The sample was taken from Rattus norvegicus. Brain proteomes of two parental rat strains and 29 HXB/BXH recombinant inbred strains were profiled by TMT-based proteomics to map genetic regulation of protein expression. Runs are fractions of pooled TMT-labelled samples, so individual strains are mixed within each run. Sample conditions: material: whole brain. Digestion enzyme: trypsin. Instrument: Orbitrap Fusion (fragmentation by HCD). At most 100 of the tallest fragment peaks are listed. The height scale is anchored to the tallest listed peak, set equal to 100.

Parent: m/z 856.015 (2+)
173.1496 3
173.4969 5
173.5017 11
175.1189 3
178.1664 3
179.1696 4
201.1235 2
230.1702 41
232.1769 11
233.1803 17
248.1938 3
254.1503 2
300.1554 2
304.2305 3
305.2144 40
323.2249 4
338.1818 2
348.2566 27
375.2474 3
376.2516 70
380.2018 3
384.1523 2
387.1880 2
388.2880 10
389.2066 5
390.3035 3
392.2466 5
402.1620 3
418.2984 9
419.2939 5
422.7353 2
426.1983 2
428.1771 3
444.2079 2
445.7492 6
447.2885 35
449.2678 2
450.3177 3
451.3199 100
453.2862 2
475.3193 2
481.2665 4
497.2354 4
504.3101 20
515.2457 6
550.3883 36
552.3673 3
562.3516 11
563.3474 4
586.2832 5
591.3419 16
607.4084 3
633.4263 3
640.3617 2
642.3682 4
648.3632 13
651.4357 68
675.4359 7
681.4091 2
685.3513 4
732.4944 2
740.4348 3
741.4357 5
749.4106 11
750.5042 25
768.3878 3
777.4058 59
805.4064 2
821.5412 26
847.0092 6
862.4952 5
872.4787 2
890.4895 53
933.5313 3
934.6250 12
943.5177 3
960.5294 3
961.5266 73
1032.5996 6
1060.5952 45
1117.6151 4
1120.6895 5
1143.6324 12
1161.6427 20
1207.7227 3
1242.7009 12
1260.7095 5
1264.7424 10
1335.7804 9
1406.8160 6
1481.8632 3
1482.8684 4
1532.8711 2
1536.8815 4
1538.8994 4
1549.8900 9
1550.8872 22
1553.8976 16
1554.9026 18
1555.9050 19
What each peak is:
451.3199 y_1
550.3883 y_2
651.4357 y_3
750.5042 y_4
821.5412 y_5
934.6250 y_6
1120.6895 y_8
1207.7227 y_9
1264.7424 y_10
1335.7804 y_11
376.2516 b_1
447.2885 b_2
504.3101 b_3
591.3419 b_4
648.3632 b_5
777.4058 b_6
890.4895 b_7
961.5266 b_8
1060.5952 b_9
1161.6427 b_10
1260.7095 b_11
633.4263 y_3-H2O
732.4944 y_4-H2O
872.4787 b_7-H2O
943.5177 b_8-H2O
1143.6324 b_10-H2O
1242.7009 b_11-H2O
348.2566 a_1
419.2939 a_2
563.3474 a_4
749.4106 a_6
862.4952 a_7
933.5313 a_8
1032.5996 a_9
847.0092 prec-H2O 2+
201.1235 internal VT
300.1554 internal GEL
387.1880 internal SGEL
305.2144 whole tag
First choice: [TMTpro]-AAGSGELAVTVK[TMTpro]
P(correct): 0.99
Modified residues: a TMTpro tag on the N-terminus and a TMTpro tag on K12
Formula: C63[13C]14H133N15[15N]4O23
Calculated monoisotopic mass: 1710.0173 Da
Share of listed intensity explained: 70%
Bonds covered: 11 of 11
Source protein: Filamin B (Flnb, A0A0G2JXT8)
Protein positions: 481-492
Neutral mass: 1710.015 Da
Stretches of unproven order: none